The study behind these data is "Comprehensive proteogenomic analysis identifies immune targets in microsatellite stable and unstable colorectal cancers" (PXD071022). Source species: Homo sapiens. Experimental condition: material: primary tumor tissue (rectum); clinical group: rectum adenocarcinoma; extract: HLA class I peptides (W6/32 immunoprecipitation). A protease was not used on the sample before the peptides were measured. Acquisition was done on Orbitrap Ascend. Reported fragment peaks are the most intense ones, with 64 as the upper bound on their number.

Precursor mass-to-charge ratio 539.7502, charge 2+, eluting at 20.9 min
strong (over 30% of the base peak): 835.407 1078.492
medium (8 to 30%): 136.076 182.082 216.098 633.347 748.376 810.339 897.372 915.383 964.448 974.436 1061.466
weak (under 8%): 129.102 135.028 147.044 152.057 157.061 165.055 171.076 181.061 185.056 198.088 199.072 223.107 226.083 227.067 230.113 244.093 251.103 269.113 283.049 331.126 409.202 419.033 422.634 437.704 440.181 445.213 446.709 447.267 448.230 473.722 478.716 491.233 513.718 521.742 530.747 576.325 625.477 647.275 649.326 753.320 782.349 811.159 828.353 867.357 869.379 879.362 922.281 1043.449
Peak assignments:
448.230,y3
576.325,y4
633.347,y5
748.376,y6
835.407,y7
964.448,y8
244.093,b2
331.126,b3
437.704,b8++
409.202,y7-H2O++
473.722,y8-H2O++
226.083,b2-H2O
227.067,b2-NH3
216.098,a2
530.747,parent-H2O++
1078.492,parent
Peptide: NESDGKSRW
Reliability: 99%
Calculated monoisotopic mass: 1077.4839 Da; Mass error: +1.8 ppm; Explained intensity: 57%; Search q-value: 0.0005; From protein: Damage-control phosphatase ARMT1 (ARMT1, Q9H993); Protein's organism: Homo sapiens; Neutral mass: 1077.486 Da
Probable second peptide in the scan: YSDRSSGGSY [z=2] - y1 182.082, b2 251.103, y2 269.113, b7 753.320, b8 810.339, y8 828.353, b9 897.372, y9 915.383